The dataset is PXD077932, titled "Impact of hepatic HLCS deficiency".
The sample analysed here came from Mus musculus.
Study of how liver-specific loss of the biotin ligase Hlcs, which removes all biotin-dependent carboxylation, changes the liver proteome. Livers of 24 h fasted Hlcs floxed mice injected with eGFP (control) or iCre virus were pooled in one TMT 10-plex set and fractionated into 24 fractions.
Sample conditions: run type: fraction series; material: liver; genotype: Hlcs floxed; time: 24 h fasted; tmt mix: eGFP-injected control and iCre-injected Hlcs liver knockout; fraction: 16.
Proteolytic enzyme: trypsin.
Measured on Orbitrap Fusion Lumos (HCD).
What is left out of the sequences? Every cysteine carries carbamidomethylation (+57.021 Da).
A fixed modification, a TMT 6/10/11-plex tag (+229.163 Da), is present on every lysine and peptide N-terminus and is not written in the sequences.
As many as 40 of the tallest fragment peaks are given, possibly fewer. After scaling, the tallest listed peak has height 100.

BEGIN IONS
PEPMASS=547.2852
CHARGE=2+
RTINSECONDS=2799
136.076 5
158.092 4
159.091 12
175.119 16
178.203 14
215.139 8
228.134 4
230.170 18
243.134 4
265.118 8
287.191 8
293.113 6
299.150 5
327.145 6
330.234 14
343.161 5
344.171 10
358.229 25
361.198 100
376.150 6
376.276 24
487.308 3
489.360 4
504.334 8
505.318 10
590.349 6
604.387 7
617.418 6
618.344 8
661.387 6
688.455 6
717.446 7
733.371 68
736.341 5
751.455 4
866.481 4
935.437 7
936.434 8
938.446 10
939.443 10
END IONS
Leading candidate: GAPYDWR
Match confidence: near certain
Theoretical neutral mass: 1092.5555 Da; Precursor mass error: +0.3 ppm; Bond coverage: 5 of 6; Neutral mass: 1092.556 Da
Marked peaks: y1 at 175.119, y2 at 361.198, y5 at 736.341, b1 at 287.191, b2 at 358.229, b4 at 618.344, b5 at 733.371, y1-NH3 at 158.092, y2-NH3 at 344.171, a2 at 330.234, a4 at 590.349, int PYD at 376.150, imm Y at 136.076, imm W at 159.091, intact tag at 230.170